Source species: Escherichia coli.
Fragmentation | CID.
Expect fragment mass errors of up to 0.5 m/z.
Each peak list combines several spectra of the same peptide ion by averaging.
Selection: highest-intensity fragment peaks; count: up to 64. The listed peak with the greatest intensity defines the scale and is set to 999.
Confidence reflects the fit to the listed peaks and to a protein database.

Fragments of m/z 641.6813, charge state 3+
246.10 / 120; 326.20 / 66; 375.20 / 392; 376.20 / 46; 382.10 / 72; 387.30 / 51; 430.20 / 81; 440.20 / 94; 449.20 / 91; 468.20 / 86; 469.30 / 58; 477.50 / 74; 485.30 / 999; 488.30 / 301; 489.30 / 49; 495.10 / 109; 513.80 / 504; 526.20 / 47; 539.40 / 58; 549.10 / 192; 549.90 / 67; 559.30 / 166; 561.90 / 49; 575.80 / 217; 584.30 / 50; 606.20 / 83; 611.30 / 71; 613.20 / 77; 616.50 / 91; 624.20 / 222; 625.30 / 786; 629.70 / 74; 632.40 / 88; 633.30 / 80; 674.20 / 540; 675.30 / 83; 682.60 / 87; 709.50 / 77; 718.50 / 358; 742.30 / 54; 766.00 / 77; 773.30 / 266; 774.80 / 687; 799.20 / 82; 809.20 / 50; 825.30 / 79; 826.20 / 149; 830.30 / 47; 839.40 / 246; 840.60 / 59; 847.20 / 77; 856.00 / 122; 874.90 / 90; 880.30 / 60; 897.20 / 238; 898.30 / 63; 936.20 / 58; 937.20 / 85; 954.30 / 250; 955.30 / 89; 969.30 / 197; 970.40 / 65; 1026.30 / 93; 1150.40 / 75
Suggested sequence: LVINSGNGAAGPVVDAIEAR
Posterior probability: 0.99
Alternative assignments: none in contention
Share of listed intensity explained: 79%
Species: Escherichia coli
Order not fixed by the main ion series: L1-V2, S5-G6, G8-A9
Peak assignments: {"y9(2+)": 485.30, "b14(2+)": 625.30, "b17(2+)": 774.80, "y6": 674.20, "y10(2+)": 513.80, "y3": 375.20, "b16(2+)": 718.50, "y4": 488.30, "y7": 773.30, "b11": 954.30, "b18(2+)": 839.40, "b13(2+) or y12-H2O(2+)": 575.80, "y9": 969.30, "y11(2+)": 549.10, "y5": 559.30, "b9": 826.20, "y18(2+)": 856.00, "y2": 246.10, "b4": 440.20, "y10": 1026.30, "b10(2+)": 449.20, "b14-H2O(2+)": 616.50, "b19(2+)": 874.90, "b11 M+1": 955.30, "b15(2+)": 682.60, "y6 M+1": 675.30, "y17(2+)": 799.20, "y13(2+)": 613.20, "b17-H2O(2+)": 766.00, "b3": 326.20, "y9 M+1": 970.40, "b10-NH3": 880.30, "y16(2+)": 742.30, "y7(2+)": 387.30, "b9-NH3": 809.20, "b6": 584.30, "y4 M+1": 489.30, "b18-H2O(2+)": 830.30, "b12(2+)": 526.20, "y3 M+1": 376.20}